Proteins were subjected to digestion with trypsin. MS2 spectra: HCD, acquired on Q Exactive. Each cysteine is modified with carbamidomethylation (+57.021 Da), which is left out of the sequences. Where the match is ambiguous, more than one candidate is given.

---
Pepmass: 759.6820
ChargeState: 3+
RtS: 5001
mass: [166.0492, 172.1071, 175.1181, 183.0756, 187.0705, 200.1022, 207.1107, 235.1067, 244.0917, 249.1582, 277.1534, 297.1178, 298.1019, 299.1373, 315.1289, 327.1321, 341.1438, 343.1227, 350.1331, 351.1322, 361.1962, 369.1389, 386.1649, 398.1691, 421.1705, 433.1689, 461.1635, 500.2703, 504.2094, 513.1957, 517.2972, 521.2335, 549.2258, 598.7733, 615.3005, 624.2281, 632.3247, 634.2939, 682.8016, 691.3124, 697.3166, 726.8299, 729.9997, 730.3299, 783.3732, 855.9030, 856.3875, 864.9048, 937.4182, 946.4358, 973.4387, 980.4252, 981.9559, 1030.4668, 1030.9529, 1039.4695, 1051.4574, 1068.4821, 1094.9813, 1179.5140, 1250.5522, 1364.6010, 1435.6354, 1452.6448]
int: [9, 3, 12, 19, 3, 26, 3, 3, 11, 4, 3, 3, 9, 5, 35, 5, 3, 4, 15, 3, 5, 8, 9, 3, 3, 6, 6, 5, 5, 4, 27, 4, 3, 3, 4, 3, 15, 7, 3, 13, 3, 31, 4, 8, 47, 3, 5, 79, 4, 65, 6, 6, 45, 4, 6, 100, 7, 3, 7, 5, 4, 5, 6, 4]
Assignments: y1 175.12 | y3 517.30 | y4 632.32 | y8 1068.48 | y9^2+ 598.77 | y10^2+ 634.29 | y11^2+ 691.31 | y12 1452.64 | y12^2+ 726.83 | y13^2+ 783.37 | y14^2+ 864.90 | y15^2+ 946.44 | y16^2+ 981.96 | y17^2+ 1039.47 | b2 200.10 | b3 315.13 | b4 386.16 | b5 549.23 | y3-NH3 500.27 | y4-NH3 615.30 | y5-NH3 730.33 | y7-NH3 980.43 | y8-NH3 1051.46 | y9-NH3 1179.51 | y10-NH3 1250.55 | y11-NH3 1364.60 | y11-NH3^2+ 682.80 | y12-NH3 1435.64 | y14-H2O^2+ 855.90 | y14-NH3^2+ 856.39 | y16-NH3^2+ 973.44 | y17-H2O^2+ 1030.47 | y17-NH3^2+ 1030.95 | y18-NH3^2+ 1094.98 | b2-NH3 183.08 | b3-H2O 297.12 | b3-NH3 298.10 | b4-NH3 369.14 | a2 172.11 | a5 521.23 | int(DA) 187.07 | int(AY-CO) 207.11 | int(AY) 235.11 | int(QD) 244.09 | int(YL-CO) 249.16 | int(YL) 277.15 | int(YY-CO) 299.14 | int(YY) 327.13 | int(DAY) 350.13 | int(AYY) 398.17 | int(DAYY) 513.20
Putative peptide: AQDAYYLANAQASYDDWRR 0.99
Mods: none; Chemical formula: C100H141N29O33; Mass error: -0.2 ppm; Share of listed intensity explained: 92%; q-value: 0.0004; Residues whose order the peaks leave open: A1-Q2, A12-D15, W17-R18